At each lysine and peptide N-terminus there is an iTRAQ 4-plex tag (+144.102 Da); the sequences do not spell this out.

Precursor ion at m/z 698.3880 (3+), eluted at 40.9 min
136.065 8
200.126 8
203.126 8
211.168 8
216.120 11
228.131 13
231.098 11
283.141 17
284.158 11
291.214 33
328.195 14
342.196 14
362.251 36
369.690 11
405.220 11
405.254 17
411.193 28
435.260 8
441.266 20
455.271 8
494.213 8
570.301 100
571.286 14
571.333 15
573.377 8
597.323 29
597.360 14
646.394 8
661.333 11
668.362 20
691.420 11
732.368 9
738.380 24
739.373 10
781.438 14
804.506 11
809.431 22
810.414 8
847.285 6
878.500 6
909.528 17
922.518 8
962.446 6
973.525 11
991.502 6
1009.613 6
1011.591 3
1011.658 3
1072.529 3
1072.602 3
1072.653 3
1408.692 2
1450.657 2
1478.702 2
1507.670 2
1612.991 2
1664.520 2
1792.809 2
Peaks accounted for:
  661.333 y5
  732.368 y6
  973.525 y8
  1072.602 y9
  455.271 b4
  570.301 b5
  738.380 b7
  809.431 b8
  922.518 b9
  200.126 y3-18^2+
  909.528 y8-64
  781.438 a8
  739.373 b7 13C
Candidates, best first:
#1 GGPVDPAALVVQLAPM(+15.99)EIR | 99%
Formula: C90[13C]3H157N24[15N]O27S; Mass error: -2.4 ppm; Explained intensity: 34%; Bonds covered: 9 of 18; From protein: Alpha-mannosidase (COLO4_37248, A0A1R3G2S5); Taxon: Corchorus olitorius; Observed mass: 2092.142 Da

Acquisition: Species of origin: Corchorus olitorius. Conditions of this sample: run type: fraction series; material: seedling extracellular matrix; extract: CaCl2-extracted cell wall proteins; itraq mix: uninfected control (114), Macrophomina phaseolina infected 24 h (115), 48 h (116), 96 h (117); fraction: SCX fraction 7. The peptides result from digestion with trypsin. These spectra were measured on TripleTOF 6600.